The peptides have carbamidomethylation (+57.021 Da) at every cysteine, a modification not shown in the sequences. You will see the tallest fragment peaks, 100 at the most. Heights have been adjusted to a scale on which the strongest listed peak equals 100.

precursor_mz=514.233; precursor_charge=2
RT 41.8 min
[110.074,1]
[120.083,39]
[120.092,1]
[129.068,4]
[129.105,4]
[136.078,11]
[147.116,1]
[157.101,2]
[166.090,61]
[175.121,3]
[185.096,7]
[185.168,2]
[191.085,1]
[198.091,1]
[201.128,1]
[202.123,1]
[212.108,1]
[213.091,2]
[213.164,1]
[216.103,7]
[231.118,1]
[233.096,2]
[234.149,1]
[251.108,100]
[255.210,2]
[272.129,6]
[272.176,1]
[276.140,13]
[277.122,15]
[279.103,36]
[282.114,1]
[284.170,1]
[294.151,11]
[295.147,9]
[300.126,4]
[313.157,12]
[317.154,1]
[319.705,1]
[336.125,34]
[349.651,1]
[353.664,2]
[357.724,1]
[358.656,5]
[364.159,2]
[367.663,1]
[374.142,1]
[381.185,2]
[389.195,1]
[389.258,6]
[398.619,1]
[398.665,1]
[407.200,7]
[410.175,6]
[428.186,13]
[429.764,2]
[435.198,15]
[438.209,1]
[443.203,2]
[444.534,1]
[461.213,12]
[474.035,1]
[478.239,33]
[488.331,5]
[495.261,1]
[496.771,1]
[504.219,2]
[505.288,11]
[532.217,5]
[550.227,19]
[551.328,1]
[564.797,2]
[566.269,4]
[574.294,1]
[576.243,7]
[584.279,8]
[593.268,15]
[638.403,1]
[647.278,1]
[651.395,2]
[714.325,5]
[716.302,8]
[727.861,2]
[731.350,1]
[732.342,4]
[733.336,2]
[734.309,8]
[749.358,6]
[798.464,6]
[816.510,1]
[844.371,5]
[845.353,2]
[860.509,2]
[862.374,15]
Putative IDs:
  DYRDAMEK | highly likely, 90%
Mods: none; Elemental formula: C42H66N12O16S; Theoretical neutral mass: 1026.4440 Da; Explained intensity: 42%; Neutral mass: 1026.451 Da; Order not shown by the fragments: D1-Y2, M6-E7
Labelled peaks: 147.116 (y1) | 407.200 (y3) | 478.239 (y4) | 593.268 (y5) | 749.358 (y6) | 279.103 (b2) | 435.198 (b3) | 550.227 (b4) | 129.105 (y1-H2O) | 389.195 (y3-H2O) | 461.213 (y4-NH3) | 576.243 (y5-NH3) | 731.350 (y6-H2O) | 732.342 (y6-NH3) | 532.217 (b4-H2O) | 734.309 (b6-H2O) | 251.108 (a2) | 136.078 (Y immonium)

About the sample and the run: The sample analysed here came from Homo sapiens. The experiment used HCD for fragmentation.